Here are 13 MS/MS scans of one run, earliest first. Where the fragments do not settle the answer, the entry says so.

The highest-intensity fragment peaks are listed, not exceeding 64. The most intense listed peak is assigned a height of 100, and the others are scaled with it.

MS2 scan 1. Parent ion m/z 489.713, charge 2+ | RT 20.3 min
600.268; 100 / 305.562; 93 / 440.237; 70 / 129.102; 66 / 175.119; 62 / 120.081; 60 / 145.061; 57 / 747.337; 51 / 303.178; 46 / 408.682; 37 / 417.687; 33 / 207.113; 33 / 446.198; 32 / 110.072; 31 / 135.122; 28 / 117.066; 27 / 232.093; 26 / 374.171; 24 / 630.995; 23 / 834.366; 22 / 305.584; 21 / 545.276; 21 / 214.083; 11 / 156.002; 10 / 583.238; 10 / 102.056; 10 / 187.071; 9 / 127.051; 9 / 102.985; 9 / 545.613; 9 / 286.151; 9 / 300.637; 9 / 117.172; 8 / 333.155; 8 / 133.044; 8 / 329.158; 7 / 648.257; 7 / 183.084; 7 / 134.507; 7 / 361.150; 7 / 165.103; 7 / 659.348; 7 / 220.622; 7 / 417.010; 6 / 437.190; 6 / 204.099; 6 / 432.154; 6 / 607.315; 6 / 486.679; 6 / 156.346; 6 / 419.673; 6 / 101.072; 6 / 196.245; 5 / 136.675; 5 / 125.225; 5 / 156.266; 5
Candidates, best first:
1. SGSFC(cam)HQR	high, 99%
Ions assigned:
y1 175.12
y2 303.18
y3 440.24
y4 600.27
y4^2 300.64
y5 747.34
y5^2 374.17
y6 834.37
y6^2 417.69
y7^2 446.20
b2 145.06
b3 232.09
y2-NH3 286.15
y4-NH3 583.24
y6-H2O^2 408.68
y7-H2O^2 437.19
b2-H2O 127.05
b3-H2O 214.08
b4-H2O 361.15
a2 117.07
a3 204.10
imm(Q) 101.07
imm(H) 110.07
imm(F) 120.08
imm(C(cam)) 133.04

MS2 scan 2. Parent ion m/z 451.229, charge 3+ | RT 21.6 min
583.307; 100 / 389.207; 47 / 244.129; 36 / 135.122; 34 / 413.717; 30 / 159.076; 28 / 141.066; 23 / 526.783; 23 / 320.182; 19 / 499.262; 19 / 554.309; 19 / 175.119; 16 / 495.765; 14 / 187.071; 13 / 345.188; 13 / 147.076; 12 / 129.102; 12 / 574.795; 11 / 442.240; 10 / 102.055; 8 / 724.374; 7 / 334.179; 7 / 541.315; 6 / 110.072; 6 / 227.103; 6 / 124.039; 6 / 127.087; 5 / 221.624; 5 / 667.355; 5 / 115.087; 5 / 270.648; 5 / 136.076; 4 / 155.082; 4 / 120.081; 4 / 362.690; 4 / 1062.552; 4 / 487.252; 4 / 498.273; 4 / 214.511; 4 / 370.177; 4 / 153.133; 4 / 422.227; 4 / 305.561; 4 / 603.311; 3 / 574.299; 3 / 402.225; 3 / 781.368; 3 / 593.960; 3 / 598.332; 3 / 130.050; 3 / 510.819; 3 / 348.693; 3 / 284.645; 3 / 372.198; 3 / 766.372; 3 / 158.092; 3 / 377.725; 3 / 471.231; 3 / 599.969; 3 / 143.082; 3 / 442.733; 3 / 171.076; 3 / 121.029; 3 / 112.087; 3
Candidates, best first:
1. GEP(ox)GSRGPVGPP(ox)GR	medium, 75%
Ions assigned:
y1 175.12
y3 345.19
y4 442.24
y4^2 221.62
y5 499.26
y6 598.33
y10^2 498.27
y11^2 526.78
y12^2 583.31
y12^3 389.21
b2 187.07
y1-NH3 158.09
y12-H2O^2 574.30
y12-NH3^2 574.80
a2 159.08
int P(ox)GSRG 471.23
imm(E) 102.06
imm(R-NH3) 112.09

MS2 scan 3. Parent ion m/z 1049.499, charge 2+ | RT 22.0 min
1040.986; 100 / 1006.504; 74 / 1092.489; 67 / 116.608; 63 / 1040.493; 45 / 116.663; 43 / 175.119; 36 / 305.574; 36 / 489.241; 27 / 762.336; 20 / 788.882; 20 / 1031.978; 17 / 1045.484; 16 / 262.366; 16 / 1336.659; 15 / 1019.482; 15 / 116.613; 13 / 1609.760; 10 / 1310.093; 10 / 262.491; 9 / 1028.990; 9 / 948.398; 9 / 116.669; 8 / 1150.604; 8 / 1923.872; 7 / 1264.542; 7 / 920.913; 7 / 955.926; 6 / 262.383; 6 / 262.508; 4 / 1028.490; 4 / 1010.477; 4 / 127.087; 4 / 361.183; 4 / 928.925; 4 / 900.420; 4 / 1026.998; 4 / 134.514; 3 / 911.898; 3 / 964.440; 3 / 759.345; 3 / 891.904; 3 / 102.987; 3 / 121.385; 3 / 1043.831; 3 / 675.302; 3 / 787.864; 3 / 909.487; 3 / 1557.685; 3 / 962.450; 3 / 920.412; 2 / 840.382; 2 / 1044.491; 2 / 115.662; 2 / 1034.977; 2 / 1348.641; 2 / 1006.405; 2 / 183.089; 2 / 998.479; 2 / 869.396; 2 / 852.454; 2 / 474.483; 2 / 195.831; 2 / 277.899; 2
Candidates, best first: unknown

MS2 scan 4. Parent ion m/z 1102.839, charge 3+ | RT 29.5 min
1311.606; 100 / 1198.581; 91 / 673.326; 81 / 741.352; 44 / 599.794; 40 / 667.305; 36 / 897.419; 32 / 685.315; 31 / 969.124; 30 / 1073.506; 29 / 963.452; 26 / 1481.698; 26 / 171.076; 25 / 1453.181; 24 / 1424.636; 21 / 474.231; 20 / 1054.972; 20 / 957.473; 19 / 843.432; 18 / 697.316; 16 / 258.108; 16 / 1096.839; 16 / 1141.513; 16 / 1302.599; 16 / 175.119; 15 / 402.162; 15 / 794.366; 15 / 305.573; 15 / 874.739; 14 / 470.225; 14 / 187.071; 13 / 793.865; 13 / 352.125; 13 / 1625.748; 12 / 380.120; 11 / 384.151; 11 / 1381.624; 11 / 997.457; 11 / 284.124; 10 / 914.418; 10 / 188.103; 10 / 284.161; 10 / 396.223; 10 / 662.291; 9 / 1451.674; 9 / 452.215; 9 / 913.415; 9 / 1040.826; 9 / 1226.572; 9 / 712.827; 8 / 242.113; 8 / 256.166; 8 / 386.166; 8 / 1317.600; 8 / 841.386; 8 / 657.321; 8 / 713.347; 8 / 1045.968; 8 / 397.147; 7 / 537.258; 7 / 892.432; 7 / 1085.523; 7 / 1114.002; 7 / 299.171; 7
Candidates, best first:
1. GEAGSP(ox)GIP(ox)GPKGEDGKDGSPGEP(ox)GANGLP(ox)GAAGER	low, 40%
Ions assigned:
y1 175.12
y7 673.33
y9 843.43
y10 957.47
y13 1198.58
y13^2 599.79
y16 1481.70
y16^2 741.35
y18 1625.75
y21^2 963.45
y24^2 1114.00
y26^2 1226.57
y28^2 1311.61
y31^2 1453.18
y34^3 1040.83
b2 187.07
b3 258.11
b5 402.16
b8 685.32
b15 1381.62
b18^2 841.39
b20^2 913.42
b23^2 1054.97
b29^2 1317.60
y28-H2O^2 1302.60
b5-H2O 384.15
b8-H2O 667.31
b23-H2O^2 1045.97
a8 657.32
precursor-H2O^3 1096.84
int P(ox)G 171.08
int GSP 242.11
int PGE 284.12
int P(ox)GI 284.16
int P(ox)GPK 396.22

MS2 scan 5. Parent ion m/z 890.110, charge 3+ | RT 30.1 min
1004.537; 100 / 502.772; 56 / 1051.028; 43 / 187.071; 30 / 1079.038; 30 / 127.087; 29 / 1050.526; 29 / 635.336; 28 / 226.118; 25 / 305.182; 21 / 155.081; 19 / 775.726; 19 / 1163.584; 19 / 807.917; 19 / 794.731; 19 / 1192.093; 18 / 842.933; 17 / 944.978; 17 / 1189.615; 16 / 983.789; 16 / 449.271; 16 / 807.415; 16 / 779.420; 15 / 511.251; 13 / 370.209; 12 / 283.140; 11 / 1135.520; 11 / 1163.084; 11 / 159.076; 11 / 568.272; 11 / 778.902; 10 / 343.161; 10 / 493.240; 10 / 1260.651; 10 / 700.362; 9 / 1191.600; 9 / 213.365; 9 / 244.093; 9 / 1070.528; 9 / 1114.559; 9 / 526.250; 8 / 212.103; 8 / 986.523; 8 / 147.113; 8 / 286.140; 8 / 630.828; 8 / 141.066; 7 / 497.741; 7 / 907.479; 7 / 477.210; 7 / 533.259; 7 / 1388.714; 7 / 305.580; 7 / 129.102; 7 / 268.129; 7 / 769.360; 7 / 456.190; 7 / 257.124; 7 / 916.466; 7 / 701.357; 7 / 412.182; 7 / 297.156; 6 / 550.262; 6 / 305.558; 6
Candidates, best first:
1. M(ox)HWGLC(cam)PRGPGAAAVAAAGSFWGPAR with an M+1 precursor	low, 40%
Ions assigned:
y12 1189.62
y13 1260.65
y13^2 630.83
y17^2 778.90
y18^2 807.42
y24^2 1192.09
y18^2 isotope 807.92

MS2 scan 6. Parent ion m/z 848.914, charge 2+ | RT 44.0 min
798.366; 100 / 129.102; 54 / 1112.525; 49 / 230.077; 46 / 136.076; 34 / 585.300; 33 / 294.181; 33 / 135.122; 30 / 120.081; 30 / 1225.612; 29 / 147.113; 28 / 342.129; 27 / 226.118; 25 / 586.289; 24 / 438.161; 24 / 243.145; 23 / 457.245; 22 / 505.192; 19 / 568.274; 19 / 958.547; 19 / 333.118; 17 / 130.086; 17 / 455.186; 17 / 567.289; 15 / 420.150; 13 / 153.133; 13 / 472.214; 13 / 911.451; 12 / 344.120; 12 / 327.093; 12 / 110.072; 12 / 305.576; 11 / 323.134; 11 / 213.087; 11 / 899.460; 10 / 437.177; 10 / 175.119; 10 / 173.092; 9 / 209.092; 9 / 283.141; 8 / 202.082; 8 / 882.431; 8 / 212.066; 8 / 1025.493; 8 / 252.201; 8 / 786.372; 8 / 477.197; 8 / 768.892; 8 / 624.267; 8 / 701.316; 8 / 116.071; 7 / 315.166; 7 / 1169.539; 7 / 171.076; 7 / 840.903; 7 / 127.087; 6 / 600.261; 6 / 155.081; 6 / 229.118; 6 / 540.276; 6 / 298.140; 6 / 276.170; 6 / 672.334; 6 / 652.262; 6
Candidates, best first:
1. DNNKISNIPDEYFK	high, 99%
Ions assigned:
y1 147.11
y2 294.18
y3 457.25
y4 586.29
y5 701.32
y6 798.37
y7 911.45
y8 1025.49
y9 1112.53
y10 1225.61
b2 230.08
b3 344.12
b4 472.21
b5 585.30
b6 672.33
b7 786.37
b8 899.46
y1-H2O 129.10
y1-NH3 130.09
y2-H2O 276.17
b2-H2O 212.07
b3-NH3 327.09
b4-NH3 455.19
b5-H2O 567.29
b5-NH3 568.27
b8-NH3 882.43
a2 202.08
int PD 213.09
int NK 243.15
int ISN 315.17
int PDE 342.13
int PDEY 505.19
int PDEYF 652.26
imm(F) 120.08
imm(Y) 136.08

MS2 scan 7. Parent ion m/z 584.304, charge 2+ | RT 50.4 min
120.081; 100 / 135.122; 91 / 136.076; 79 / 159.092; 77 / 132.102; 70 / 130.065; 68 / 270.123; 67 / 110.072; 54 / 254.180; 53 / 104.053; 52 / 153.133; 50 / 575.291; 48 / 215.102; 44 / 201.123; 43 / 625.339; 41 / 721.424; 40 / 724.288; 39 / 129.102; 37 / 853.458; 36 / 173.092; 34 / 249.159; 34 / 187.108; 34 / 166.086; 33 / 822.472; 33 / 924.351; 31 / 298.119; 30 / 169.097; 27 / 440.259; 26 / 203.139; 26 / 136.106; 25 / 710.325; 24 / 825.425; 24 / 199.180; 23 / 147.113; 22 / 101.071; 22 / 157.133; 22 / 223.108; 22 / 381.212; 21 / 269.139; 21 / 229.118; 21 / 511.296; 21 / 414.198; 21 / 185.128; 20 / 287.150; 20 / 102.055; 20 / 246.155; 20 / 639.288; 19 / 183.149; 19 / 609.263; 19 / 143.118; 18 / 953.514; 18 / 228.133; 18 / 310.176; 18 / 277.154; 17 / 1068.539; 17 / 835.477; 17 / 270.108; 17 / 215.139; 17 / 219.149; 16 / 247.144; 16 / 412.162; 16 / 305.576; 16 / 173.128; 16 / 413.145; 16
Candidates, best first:
1. VDMTGGLLAYK	fairly high, 90%
Ions assigned:
y1 147.11
y2 310.18
y3 381.21
y7 721.42
y8 822.47
y9 953.51
y10 1068.54
b2 215.10
y1-H2O 129.10
a2 187.11
int GGL 228.13
imm(M) 104.05
imm(Y) 136.08

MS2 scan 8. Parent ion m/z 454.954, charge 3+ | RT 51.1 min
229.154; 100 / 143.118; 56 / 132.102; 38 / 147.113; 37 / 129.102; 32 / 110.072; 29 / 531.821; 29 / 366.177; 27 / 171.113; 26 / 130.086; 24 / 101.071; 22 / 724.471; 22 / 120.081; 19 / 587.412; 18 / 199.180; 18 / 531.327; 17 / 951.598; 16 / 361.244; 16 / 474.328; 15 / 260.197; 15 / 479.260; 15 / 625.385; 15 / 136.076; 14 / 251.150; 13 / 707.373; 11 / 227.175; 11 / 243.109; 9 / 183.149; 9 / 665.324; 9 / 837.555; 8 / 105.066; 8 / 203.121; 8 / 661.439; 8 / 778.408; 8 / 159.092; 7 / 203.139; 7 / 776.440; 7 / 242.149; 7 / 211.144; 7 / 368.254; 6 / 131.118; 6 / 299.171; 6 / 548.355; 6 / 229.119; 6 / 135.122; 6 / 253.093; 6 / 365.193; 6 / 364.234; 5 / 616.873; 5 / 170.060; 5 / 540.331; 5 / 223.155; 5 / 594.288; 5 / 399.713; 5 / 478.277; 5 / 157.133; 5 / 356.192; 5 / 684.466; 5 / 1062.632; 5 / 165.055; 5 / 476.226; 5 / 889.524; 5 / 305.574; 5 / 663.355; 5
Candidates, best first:
1. LGLQNLHLLTLK	high, 99%
Ions assigned:
y1 147.11
y2 260.20
y3 361.24
y4 474.33
y5 587.41
y6 724.47
y7 837.56
y8 951.60
y9^2 540.33
y11^2 625.39
b2 171.11
b7 776.44
b8 889.52
y1-H2O 129.10
y1-NH3 130.09
y4-NH3^2 229.15
y9-NH3 1062.63
y9-H2O^2 531.33
y9-NH3^2 531.82
y11-NH3^2 616.87
a2 143.12
int LL-CO 199.18
int LH-CO 223.16
int LL 227.18
int LQ 242.15
int QN 243.11
int LH 251.15
int GLQ 299.17
int LQN 356.19
int LHL 364.23
int NLH 365.19
int NLHL 478.28
imm(Q) 101.07
imm(H) 110.07

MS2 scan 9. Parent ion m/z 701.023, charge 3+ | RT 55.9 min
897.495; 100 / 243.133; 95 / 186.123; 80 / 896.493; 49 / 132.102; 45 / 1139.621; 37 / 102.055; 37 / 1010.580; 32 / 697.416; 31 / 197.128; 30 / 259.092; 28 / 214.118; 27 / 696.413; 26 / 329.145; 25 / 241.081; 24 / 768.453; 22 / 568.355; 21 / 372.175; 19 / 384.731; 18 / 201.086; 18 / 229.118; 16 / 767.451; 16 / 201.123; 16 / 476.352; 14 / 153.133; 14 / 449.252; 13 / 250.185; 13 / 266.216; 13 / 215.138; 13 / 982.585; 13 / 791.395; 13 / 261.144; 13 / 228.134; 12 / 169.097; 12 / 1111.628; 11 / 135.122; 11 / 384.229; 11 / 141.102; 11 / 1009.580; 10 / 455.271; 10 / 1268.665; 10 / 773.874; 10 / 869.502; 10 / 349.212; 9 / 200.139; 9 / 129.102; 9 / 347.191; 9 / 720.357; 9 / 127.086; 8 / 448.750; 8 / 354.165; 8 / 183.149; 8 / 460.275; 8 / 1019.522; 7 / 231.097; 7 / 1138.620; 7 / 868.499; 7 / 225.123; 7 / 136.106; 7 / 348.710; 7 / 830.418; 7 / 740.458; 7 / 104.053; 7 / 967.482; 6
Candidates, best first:
1. NVDLLSDMVQEHDEPILK(+6)	fairly high, 85%
Ions assigned:
y1 153.13
y2 266.22
y4 476.35
y13^2 773.87
y14^2 830.42
b2 214.12
b3 329.15
y1-H2O 135.12
y1-NH3 136.11
a2 186.12
imm(E) 102.06
imm(M) 104.05

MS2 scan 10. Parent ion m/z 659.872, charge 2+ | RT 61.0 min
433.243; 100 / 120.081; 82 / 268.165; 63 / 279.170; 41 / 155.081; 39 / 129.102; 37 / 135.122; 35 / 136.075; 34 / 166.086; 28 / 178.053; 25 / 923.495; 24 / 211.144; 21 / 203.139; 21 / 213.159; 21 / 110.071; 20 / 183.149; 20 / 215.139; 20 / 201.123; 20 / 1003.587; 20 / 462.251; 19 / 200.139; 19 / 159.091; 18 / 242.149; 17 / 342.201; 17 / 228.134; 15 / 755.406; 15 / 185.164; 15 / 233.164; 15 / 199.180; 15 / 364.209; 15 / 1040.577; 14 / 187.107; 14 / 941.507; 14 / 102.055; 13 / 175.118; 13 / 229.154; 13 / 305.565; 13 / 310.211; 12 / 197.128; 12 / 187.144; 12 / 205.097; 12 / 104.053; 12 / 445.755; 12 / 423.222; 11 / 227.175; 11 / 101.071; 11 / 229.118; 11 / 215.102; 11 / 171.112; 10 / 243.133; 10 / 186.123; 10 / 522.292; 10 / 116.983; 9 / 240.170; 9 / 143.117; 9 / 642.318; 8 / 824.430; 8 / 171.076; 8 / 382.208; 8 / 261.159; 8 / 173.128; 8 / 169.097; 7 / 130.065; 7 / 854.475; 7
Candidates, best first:
1. FGKPDPIVSVIF	high, 99%
Ions assigned:
y1 166.09
y2 279.17
b2 205.10
b6 642.32
b7 755.41
b8 854.48
b9 941.51
b10 1040.58
y2-H2O 261.16
b9-H2O 923.50
b9-H2O^2 462.25
int PIV 310.21
int PDPI 423.22
int PDPIV 522.29
imm(F) 120.08

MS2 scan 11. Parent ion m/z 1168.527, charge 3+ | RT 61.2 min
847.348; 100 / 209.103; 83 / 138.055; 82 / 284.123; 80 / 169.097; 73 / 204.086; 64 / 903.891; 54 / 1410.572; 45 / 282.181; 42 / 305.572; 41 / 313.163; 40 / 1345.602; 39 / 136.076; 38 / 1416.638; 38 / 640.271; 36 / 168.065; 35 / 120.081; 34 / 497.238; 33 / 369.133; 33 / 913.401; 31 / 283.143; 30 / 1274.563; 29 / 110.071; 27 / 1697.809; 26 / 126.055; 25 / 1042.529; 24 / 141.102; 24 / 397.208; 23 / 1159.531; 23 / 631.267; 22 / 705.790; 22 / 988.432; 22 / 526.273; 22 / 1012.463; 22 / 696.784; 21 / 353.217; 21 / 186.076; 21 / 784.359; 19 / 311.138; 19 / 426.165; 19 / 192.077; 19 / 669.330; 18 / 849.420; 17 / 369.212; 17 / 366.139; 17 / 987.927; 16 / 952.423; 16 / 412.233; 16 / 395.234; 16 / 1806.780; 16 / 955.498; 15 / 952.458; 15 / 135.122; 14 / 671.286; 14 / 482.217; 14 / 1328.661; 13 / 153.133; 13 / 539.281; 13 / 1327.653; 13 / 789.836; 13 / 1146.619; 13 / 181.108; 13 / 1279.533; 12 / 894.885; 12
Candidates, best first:
1. AHC(cam)LSEVEHDTMPADLPAIAADFVEDQEVC(cam)K(+6)	fairly high, 90%
Ions assigned:
y1 153.13
y2 313.16
y3 412.23
y5 669.33
y6 784.36
y7 913.40
y8 1012.46
y9 1159.53
y10 1274.56
y11 1345.60
y12 1416.64
y15 1697.81
b2 209.10
b3 369.13
b4 482.22
b11 1279.53
b11^2 640.27
b12 1410.57
b12^2 705.79
b14^2 789.84
b15^2 847.35
b16 1806.78
b16^2 903.89
b17^2 952.42
b18^2 987.93
y1-H2O 135.12
b11-H2O^2 631.27
b12-H2O^2 696.78
b16-H2O^2 894.89
a2 181.11
int PA-CO 141.10
int PA 169.10
int LPA 282.18
int PAD 284.12
int PAIA 353.22
int PADL 397.21
int PAIAAD 539.28
imm(H) 110.07
imm(F) 120.08
b18^2 isotope 988.43

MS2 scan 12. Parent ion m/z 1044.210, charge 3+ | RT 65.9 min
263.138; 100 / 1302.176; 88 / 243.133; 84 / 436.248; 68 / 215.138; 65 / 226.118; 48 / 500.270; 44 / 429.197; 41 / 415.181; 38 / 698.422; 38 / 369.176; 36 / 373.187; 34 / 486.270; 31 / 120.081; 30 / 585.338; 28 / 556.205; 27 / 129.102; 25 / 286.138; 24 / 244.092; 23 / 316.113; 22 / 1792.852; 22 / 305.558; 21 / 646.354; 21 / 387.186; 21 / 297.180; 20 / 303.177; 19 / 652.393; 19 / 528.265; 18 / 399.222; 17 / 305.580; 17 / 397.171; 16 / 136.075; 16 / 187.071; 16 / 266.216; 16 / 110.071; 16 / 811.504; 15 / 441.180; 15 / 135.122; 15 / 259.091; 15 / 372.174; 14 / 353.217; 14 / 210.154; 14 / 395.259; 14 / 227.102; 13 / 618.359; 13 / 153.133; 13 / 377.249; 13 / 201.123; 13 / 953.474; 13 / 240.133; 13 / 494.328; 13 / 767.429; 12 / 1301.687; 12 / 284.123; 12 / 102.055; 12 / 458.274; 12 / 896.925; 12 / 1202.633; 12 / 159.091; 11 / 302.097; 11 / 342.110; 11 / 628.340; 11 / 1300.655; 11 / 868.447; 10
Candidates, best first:
1. IEEGVPQFLVLISSGK(+6)SDDEVDDSAVELK(+6)	fairly high, 90%
Ions assigned:
y1 153.13
y2 266.22
y3 395.26
y4 494.33
y6 652.39
y7 767.43
y17 1792.85
y17^2 896.93
y18^2 953.47
y24^2 1302.18
b2 243.13
b3 372.17
b4 429.20
b5 528.27
y1-H2O 135.12
y3-H2O 377.25
a2 215.14
a5 500.27
int EGV 286.14
int EEG 316.11
int PQF 373.19
int SAVE 387.19
int EEGV 415.18
int PQFL 486.27
int PQFLV 585.34
int PQFLVL 698.42
imm(E) 102.06
imm(F) 120.08

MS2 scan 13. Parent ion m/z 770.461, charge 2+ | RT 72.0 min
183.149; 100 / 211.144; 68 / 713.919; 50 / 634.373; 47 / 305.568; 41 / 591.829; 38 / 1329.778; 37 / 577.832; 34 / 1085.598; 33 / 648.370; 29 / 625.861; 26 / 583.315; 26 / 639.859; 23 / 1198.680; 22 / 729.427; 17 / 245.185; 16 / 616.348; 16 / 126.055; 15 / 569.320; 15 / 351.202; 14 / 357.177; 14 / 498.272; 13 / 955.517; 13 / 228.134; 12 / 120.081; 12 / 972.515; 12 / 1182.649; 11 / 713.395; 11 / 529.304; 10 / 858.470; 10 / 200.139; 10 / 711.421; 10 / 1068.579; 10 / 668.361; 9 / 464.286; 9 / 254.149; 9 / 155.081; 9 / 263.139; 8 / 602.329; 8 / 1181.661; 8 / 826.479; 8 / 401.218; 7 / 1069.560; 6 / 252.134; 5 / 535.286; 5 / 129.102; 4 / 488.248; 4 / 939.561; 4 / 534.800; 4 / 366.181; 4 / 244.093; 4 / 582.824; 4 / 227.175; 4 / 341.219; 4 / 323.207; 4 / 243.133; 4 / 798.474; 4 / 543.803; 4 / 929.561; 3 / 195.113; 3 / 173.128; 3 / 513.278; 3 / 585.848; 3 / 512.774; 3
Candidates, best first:
1. IPPGVFSKLENLLL	high, 99%
Ions assigned:
y2 245.19
y8 929.56
y12 1329.78
y13^2 713.92
b2 211.14
b5 464.29
b8 826.48
b9 939.56
b11 1182.65
b11^2 591.83
b12^2 648.37
y2-H2O 227.18
b11-H2O^2 582.82
b11-NH3^2 583.32
b12-NH3^2 639.86
a2 183.15
int PG 155.08
int PP 195.11
int NL-CO 200.14
int NL 228.13
int LE 243.13
int EN 244.09
int PPG 252.13
int PGV 254.15
int NLL 341.22
int PPGV 351.20
int LEN 357.18
int PGVF 401.22
int PGVFS 488.25
int PPGVF 498.27
int PGVFSK 616.35
imm(F) 120.08

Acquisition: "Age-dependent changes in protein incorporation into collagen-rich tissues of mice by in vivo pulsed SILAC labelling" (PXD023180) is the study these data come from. Sample from Mus musculus. Bone/cartilage: DTT/IAA, 4 M GuHCl, trypsin; plasma and cryomilled skin: urea/SDS extraction, methanol/chloroform precipitation, trypsin; C18 SPE. Nano-LC (50 cm EASY-Spray, 60 min gradient) on Orbitrap Fusion Lumos or Q Exactive HF. Recorded for this sample: treatment: pulsed SILAC heavy lysine diet. Proteins were subjected to digestion with trypsin. These are HCD spectra.